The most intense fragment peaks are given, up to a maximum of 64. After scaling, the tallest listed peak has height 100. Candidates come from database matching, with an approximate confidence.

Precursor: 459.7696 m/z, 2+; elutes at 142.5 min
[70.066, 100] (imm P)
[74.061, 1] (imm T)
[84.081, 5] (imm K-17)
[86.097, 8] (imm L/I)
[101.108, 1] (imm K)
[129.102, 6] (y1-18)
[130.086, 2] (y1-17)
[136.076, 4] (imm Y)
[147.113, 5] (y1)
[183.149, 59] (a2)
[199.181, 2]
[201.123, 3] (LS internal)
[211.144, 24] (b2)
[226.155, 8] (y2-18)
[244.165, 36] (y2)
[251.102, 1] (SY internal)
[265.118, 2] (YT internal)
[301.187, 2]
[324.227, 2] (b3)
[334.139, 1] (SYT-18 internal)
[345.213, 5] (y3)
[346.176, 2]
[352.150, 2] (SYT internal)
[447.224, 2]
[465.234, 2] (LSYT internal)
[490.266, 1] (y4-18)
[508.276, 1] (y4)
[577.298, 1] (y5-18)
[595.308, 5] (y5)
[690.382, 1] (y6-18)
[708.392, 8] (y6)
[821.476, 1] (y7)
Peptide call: PLLSYTPK (high, 99%)
Chemical formula: C44H71N9O12; Explained intensity: 98%; Backbone bonds with an ion: 7 of 7; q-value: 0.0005; Cleavage: one end was not made by the enzyme; Residues the ladder does not order: none

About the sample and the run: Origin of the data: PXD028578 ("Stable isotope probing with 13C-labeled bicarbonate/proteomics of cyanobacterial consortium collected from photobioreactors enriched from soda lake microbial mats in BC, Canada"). Species sampled: Phormidium sp. OSCR. The sample: material: cell pellet; treatment: 13C-bicarbonate (2% 13C); setting: stirred photobioreactor, 16:8 h light:dark. The peptides result from digestion with trypsin. MS2 spectra: HCD, acquired on Q Exactive.